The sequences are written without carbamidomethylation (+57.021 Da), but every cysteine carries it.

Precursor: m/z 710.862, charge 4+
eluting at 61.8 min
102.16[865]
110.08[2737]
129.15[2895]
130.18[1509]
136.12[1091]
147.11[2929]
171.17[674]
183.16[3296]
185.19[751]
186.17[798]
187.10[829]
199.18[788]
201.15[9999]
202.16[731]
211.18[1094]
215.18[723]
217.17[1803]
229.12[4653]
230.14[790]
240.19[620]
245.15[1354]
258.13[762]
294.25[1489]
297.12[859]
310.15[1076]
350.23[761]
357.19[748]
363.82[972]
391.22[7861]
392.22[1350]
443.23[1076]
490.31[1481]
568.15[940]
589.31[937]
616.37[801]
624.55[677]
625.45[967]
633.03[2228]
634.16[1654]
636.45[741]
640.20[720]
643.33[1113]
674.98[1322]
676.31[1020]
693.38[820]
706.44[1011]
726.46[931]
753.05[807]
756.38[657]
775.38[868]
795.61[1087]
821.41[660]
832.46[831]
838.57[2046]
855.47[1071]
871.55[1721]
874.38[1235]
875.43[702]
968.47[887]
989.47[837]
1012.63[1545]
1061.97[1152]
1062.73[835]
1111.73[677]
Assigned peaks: 147.11 -> y1 +K | 294.25 -> y2 +F | 391.22 -> y3 +P | 490.31 -> y4 +V | 589.31 -> y5 +V | 726.46 -> y6 +H | 363.82 -> y6²⁺ | 855.47 -> y7 +E | 968.47 -> y8 +L | 633.03 -> y11²⁺ +PAQ | 753.05 -> y19³⁺ | 795.61 -> y20³⁺ +Q | 871.55 -> y22³⁺ +VE | 229.12 -> b2 +EV | 129.15 -> y1-H2O | 211.18 -> b2-H2O | 310.15 -> b3-H2O | 201.15 -> a2 | 706.44 -> parent-H2O⁴⁺ | 110.08 -> H immonium | 136.12 -> Y immonium | 392.22 -> y3 iso1
Rank 1: EVVEQEYRDQGKDPAQLEHVVPFK (confident, 99%)
Modifications: none; Molecular formula: C126H194N34O41; Monoisotopic mass: 2839.4141 Da; Explained intensity: 54%; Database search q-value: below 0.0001

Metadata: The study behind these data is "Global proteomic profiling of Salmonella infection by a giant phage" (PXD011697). Species: Salmonella phage SPN3US. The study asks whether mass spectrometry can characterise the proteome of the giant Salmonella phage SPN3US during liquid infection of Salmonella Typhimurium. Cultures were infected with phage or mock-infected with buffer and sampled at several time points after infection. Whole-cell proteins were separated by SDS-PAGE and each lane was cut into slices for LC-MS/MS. The sample: material: cells; medium: M9CA medium with glucose. Digest: trypsin. Acquisition instrument: Orbitrap Fusion Lumos. Expect fragment mass errors of up to 0.5 m/z.